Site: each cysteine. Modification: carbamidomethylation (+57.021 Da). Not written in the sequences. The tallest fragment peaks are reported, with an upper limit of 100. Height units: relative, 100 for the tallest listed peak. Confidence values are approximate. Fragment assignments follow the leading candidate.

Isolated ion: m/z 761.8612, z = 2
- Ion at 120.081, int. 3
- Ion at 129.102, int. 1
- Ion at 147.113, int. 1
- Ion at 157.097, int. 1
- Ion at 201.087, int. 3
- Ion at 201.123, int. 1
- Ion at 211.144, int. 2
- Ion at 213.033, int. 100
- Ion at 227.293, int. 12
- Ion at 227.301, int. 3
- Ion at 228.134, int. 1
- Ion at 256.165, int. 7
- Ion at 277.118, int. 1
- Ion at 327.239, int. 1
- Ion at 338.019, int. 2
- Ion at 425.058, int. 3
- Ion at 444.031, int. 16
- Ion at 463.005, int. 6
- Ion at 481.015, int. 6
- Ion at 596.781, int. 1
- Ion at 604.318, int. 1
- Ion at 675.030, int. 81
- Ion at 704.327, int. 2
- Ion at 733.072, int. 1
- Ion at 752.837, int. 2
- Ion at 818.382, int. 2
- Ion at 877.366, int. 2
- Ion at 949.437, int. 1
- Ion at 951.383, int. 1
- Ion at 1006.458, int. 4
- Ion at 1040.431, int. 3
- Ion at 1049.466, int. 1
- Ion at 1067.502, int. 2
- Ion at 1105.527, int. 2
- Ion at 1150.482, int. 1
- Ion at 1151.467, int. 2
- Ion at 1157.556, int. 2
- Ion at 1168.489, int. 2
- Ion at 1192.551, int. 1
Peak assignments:
- y8, 877.37
- y9, 1040.43
- y10, 1168.49
- b2, 157.10
- b3, 256.17
- b11, 1157.56
- y2-H2O, 201.09
- y10-H2O, 1150.48
- y10-NH3, 1151.47
- a2, 129.10
- imm. F, 120.08
Leading candidate: VGVVQYSHEGTFEA
Reliability: probable
Other possibilities: none found
Molecular formula: C68H99N17O23
Calculated monoisotopic mass: 1521.7100 Da
Error: -1.4 ppm
Intensity explained: 10%
Backbone bonds with an ion: 6 of 13
Precursor neutral mass: 1521.708 Da
Peptide ends: one end was not made by the enzyme
Order taken from the database: V1-G2, S7-T11, F12-A14

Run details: The sample analysed here came from Homo sapiens. Tissue was pulverised and extracted in RIPA buffer. EVs were isolated by collagenase digestion, size exclusion chromatography and density gradient ultracentrifugation. Digestion used the PreOmics iST kit (Lys-C/trypsin). Label-free LC-MS/MS was run on an Orbitrap Exploris 480. Peptides were produced with trypsin as the protease. The peptide ions were fragmented by HCD; the mass spectrometer was Orbitrap Exploris 480.